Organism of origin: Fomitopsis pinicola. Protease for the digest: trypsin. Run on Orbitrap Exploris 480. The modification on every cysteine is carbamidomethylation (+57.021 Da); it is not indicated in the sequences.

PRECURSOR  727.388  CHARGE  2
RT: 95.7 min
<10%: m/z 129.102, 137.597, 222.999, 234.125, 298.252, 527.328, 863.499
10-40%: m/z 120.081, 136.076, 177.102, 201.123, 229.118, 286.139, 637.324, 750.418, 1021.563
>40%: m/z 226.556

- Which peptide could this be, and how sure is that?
  DLGFGTILNFQTK, 0.99

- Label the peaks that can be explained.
  120.081 = immonium F, 129.102 = y(1)-H2O, 201.123 = a(2), 229.118 = b(2), 286.139 = b(3), 637.324 = y(5), 750.418 = y(6), 863.499 = y(7), 1021.563 = y(9)